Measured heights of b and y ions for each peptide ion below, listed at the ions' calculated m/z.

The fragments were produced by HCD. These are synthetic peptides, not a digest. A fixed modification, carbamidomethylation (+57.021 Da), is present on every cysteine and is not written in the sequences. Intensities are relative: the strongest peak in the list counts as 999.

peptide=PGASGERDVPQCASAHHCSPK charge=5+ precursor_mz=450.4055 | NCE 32
147.113 70 y1
155.081 107 b2
226.119 140 b3
244.166 202 y2
313.151 15 b4
314.647 39 y5++
328.162 33 b7++
331.198 68 y3
383.177 113 y6++
385.675 999 b8++
418.695 61 y7++
435.209 747 b9++
462.211 215 y8++
483.736 91 b10++
491.228 111 y4
497.730 244 y9++
499.215 21 b6
547.765 76 b11++
577.745 176 y10++
628.287 209 y5
765.346 87 y6
770.343 93 b8
836.383 41 y7
869.411 179 b9
923.415 52 y8

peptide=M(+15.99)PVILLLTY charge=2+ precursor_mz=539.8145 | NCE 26
182.081 999 y1
283.129 874 y2
344.164 88 b3
457.248 85 b4
570.332 219 b5
683.416 807 b6
796.500 623 b7
897.548 180 b8

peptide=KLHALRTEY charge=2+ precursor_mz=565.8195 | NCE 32
182.081 31 y1
242.186 57 b2
360.237 6 b6++
379.245 66 b3
410.761 8 b7++
412.171 5 y3
445.230 999 y7++
450.282 25 b4
475.283 68 b8++
501.772 105 y8++
563.366 13 b5
568.273 44 y4
681.357 183 y5
719.468 12 b6
752.394 487 y6
889.453 424 y7
949.558 9 b8
1002.537 146 y8

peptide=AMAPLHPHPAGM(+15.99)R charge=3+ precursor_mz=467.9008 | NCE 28
175.119 24 y1
203.085 556 b2
274.136 143 y5++
342.666 19 y6++
371.175 8 b4
391.192 136 y7++
428.218 15 b8++
450.213 46 y4
459.722 327 y8++
484.259 36 b5
516.264 87 y9++
547.266 183 y5
564.790 889 y10++
600.309 999 y11++
621.318 15 b6
665.829 135 y12++
684.325 72 y6
718.370 69 b7
781.377 529 y7
855.429 33 b8
918.436 33 y8
1031.520 12 y9

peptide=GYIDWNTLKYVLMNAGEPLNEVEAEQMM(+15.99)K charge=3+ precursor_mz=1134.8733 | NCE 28
147.113 142 y1
221.092 250 b2
294.148 150 y2
334.176 106 b3
425.189 246 y3
449.203 118 b4
553.247 213 y4
627.811 89 b10++
635.282 126 b5
677.346 92 b11++
717.834 855 y12++
749.325 121 b6
753.327 492 y6
850.373 136 b7
882.370 502 y7
891.948 235 b15++
963.457 166 b8
981.438 424 y8
1091.552 166 b9
1110.481 238 y9
1224.524 470 y10
1254.615 293 b10
1353.684 405 b11
1434.660 999 y12
1466.768 248 b12
1563.703 115 y13
1597.808 104 b13
1620.724 208 y14
1691.761 99 y15
1968.952 98 b17

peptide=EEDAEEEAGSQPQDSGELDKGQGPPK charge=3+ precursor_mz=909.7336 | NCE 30
244.166 25 y2
259.092 182 b2
341.218 112 y3
374.119 123 b3
398.240 108 y4
445.157 145 b4
526.298 20 y5
563.299 13 y11++
574.199 122 b5
583.320 94 y6
606.815 55 y12++
664.328 55 y13++
703.242 74 b6
711.415 128 y7
728.357 32 y14++
776.884 999 y15++
826.442 53 y8
840.913 53 y16++
884.429 136 y17++
903.321 35 b8
912.940 520 y18++
939.526 71 y9
948.458 450 y19++
1012.980 267 y20++
1077.501 259 y21++
1125.590 58 y11
1142.022 131 y22++
1175.433 20 b11
1177.541 56 y23++
1212.622 110 y12
1235.054 74 y24++
1327.649 77 y13
1455.707 19 y14
1552.760 194 y15

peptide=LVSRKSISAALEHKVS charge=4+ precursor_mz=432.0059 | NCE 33
106.050 577 y1
205.118 193 y2
213.160 313 b2
235.640 105 y4++
300.161 53 y5++
333.213 333 y3
336.214 176 b6++
356.703 267 y6++
392.222 402 y7++
419.250 41 b12+++
427.740 141 y8++
470.272 999 y4
471.256 217 y9++
475.944 80 y13+++
504.955 436 y14+++
507.635 51 b14+++
527.798 58 y10++
537.977 428 y15+++
571.314 240 y11++
599.315 438 y5
671.420 195 b6
712.399 244 y6
713.412 96 y13++
783.436 245 y7
854.473 96 y8
941.505 94 y9
1013.610 52 b10

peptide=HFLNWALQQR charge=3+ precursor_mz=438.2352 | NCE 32
175.119 132 y1
216.122 6 y3++
272.664 25 y4++
285.135 243 b2
303.178 125 y2
349.674 17 b5++
385.193 6 b6++
398.219 75 b3
401.222 3 y6++
431.236 440 y3
512.262 329 b4
544.320 999 y4
615.357 255 y5
698.341 225 b5
769.378 75 b6
801.437 13 y6
882.462 6 b7

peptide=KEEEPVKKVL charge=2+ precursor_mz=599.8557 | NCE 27
231.170 129 y2
258.145 41 b2
359.265 112 y3
387.187 30 b3
484.774 366 b8++
487.360 46 y4
516.230 80 b4
534.308 999 b9++
535.808 50 y9++
683.481 137 y6
712.351 110 b6
812.524 36 y7
840.446 227 b7
941.567 95 y8
968.541 140 b8
1070.609 117 y9

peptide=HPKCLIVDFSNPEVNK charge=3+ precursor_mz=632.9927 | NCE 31
147.113 93 y1
235.119 181 b2
261.156 272 y2
262.126 18 b4++
293.663 86 y5++
318.668 185 b5++
360.224 209 y3
375.210 173 b6++
424.744 61 b7++
482.258 189 b8++
489.267 52 y4
523.245 18 b4
586.320 999 y5
599.308 17 b10++
636.329 233 b5
656.329 78 b11++
700.362 276 y6
749.413 250 b6
769.377 55 b13++
787.394 520 y7
848.481 83 b7
934.463 352 y8
963.508 98 b8
1049.490 617 y9
1148.558 313 y10
1261.642 19 y11
1311.651 18 b11

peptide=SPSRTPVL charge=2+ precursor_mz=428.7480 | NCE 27
132.102 552 y1
185.092 174 b2
231.170 21 y2
265.140 135 b5++
272.124 10 b3
313.666 722 b6++
328.223 75 y3
363.201 507 b7++
385.232 653 y7++
428.225 59 b4
529.273 414 b5
585.372 48 y5
672.404 620 y6
725.394 999 b7
769.457 89 y7

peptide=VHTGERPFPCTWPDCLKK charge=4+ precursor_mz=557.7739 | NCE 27
147.113 76 y1
237.135 194 b2
274.665 27 y4++
338.182 30 b3
380.705 309 y6++
462.738 43 b8++
473.744 36 y7++
484.565 41 y11+++
490.231 30 b12+++
511.264 24 b9++
548.323 63 y4
591.280 164 b10++
630.971 22 y15+++
641.803 520 b11++
663.349 84 y5
664.654 188 y16+++
710.340 45 y17+++
726.344 33 y11++
734.843 70 b12++
760.402 999 y6
777.400 15 b7
924.469 31 b8
946.482 34 y7

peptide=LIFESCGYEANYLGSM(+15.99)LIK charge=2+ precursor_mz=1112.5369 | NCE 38
147.113 212 y1
227.175 999 b2
260.197 172 y2
373.281 127 y3
374.244 209 b3
503.286 48 b4
520.316 138 y4
607.348 83 y5
664.370 352 y6
777.454 206 y7
940.517 175 y8
1125.597 161 y10
1254.640 58 y11